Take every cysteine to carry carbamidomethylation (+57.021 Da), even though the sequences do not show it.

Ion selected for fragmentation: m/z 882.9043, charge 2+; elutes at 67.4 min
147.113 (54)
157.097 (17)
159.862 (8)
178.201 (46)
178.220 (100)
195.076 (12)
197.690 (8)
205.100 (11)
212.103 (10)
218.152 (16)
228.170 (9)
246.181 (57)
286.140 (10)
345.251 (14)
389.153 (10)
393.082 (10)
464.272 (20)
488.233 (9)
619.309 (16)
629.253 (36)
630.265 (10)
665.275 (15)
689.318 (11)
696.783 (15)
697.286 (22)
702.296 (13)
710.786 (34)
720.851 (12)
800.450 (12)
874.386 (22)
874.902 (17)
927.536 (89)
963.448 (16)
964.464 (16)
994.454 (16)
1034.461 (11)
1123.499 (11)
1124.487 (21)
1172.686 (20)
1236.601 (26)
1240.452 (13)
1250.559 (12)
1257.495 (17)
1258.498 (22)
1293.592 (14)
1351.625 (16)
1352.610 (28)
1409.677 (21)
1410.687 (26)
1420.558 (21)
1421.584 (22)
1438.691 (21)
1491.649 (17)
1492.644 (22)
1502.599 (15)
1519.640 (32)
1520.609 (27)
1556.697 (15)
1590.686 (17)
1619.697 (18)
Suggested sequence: NPDSDERPWCYVVK
Match probability: 0.99
Formula: C77H113N21O25S; Calculated mass: 1763.7937 Da; Precursor mass error: +0.2 ppm; Explained intensity: 34%; Bond coverage: 8 of 13
What each peak is:
mz,ion
147.113,y1
246.181,y2
345.251,y3
1236.601,y9
1351.625,y10
1438.691,y11
212.103,b2
1257.495,b10
629.253,b10²⁺
1420.558,b11
710.786,b11²⁺
1519.640,b12
228.170,y2-H2O
195.076,b2-NH3
1240.452,b10-NH3
1502.599,b12-NH3
874.386,precursor-NH3²⁺
1258.498,b10 isotope

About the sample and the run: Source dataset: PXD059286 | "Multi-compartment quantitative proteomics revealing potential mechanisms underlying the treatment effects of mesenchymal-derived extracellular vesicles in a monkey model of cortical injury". Sample species: Macaca mulatta. The sample: material: depleted plasma; health: cortical injury of primary motor cortex; time: 14 days after injury (before second infusion). Digestion protease: trypsin. Instrument and fragmentation method: Orbitrap Fusion Lumos, HCD.